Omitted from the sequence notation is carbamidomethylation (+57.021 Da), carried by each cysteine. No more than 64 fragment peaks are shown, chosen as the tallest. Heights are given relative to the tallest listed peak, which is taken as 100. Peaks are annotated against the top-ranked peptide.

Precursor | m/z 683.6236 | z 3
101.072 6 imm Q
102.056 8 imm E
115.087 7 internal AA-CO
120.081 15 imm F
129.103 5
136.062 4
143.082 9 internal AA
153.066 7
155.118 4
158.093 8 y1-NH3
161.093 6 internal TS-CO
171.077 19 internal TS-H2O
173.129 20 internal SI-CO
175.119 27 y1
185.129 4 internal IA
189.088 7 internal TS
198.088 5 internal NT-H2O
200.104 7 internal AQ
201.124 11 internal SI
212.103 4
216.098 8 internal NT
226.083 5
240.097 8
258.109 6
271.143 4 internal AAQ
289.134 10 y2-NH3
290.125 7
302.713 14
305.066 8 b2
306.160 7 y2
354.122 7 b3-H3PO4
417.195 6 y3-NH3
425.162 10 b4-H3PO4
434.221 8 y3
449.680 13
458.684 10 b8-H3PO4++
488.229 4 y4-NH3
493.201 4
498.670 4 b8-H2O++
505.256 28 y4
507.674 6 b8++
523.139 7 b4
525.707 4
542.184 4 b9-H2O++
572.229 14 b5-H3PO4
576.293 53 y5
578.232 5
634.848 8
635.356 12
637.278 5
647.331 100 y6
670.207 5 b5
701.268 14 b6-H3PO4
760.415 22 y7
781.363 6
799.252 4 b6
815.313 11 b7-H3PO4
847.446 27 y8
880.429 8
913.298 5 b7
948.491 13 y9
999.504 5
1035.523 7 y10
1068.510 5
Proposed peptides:
1) S[+79.9663]HM[+15.9949]AFENTSTSIAAAQMR [0.99]
Modifications: phosphorylation on S1 and oxidation on M3
Elemental formula: C80H130N25O32PS2
Theoretical neutral mass: 2047.8493 Da
Intensity explained: 80%
Bonds covered: 15 of 17
Source protein: UTP--glucose-1-phosphate uridylyltransferase (NCU02797, Q7SEL5)
Position in protein: 32-49
Organism: Neurospora crassa
Neutral mass: 2047.849 Da

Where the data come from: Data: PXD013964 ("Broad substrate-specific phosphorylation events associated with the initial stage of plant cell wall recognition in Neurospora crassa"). Source species: Neurospora crassa. The sample: strain: FGSC 2489; genotype: wild type; medium: Vogel's salts, pre-grown on 2% sucrose; treatment: D-xylose; dose: 2 mM; time: 2 minute; extract: IMAC phosphopeptide enrichment. The digestion used trypsin. Spectra from Q Exactive.